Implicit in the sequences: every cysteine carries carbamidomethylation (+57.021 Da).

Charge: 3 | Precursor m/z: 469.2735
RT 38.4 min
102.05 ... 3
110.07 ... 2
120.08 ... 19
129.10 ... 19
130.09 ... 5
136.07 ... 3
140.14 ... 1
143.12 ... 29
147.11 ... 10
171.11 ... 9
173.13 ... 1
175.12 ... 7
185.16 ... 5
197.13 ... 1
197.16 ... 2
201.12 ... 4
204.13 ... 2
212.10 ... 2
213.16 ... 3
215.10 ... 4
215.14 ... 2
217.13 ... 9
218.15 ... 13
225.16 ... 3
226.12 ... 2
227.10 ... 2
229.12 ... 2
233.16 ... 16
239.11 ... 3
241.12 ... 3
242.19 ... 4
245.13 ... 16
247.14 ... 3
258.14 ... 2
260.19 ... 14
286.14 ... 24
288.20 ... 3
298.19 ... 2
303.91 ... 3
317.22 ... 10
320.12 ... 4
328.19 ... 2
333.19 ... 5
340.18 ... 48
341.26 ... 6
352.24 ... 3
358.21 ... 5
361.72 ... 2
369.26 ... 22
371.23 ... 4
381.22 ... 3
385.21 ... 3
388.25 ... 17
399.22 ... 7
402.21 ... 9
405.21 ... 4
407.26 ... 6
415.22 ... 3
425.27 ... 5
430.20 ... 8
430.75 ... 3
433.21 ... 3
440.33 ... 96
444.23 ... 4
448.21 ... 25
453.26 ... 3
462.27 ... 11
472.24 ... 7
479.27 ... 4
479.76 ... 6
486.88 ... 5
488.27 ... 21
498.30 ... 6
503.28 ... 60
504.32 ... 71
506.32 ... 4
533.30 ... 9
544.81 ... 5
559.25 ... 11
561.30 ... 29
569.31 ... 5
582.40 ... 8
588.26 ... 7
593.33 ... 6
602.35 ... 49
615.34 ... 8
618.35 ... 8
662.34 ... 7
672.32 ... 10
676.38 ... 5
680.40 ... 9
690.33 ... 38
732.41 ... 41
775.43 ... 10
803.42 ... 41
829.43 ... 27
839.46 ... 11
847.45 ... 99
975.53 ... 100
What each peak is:
y1+: 147.11
y2+: 260.19
y3+: 407.26
y3++: 204.13
y4+: 504.32
y6+: 732.41
y7+: 847.45
y8+: 975.53
y8++: 488.27
y10++: 618.35
b2+: 171.11
y1-H2O+: 129.10
y1-NH3+: 130.09
y2-H2O+: 242.19
y5-H2O+: 615.34
y7-H2O+: 829.43
y7-H2O++: 415.22
y8-H2O++: 479.27
y8-NH3++: 479.76
a2+: 143.12
int PFI: 358.21
immonium E: 102.05
immonium F: 120.08
Rank 1: AVFLKDVEPFIK
Match probability: 0.98
Other candidates: nothing close
Formula: C69H108N14O17 | Matched intensity: 39% | Bond coverage: 8 of 11 | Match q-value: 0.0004 | Protein: W2 domain-containing protein (PPAR00522_LOCUS14831, A0A7S0V4U6) | Protein positions: 431-442 | Neutral mass: 1404.799 Da
Probable co-eluting peptide: KGFDLELVDAVAK, 3+, precursor 468.93. Ions: y2+ 218.15, y3+ 317.22, b3+ 333.19, y4+ 388.25, b4+ 448.21, y5+ 503.28, b5+ 561.30, y6+ 602.35, b7+ 803.42

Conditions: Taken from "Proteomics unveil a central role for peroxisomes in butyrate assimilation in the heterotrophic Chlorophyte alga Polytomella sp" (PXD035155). Origin (species): Polytomella sp. SAG 198.80. Sample conditions: strain: SAG 198.80; material: cells; medium: HAP medium with acetate (1 gC/L); time: exponential growth phase. Digestion enzyme: trypsin. Measured on Q Exactive HF.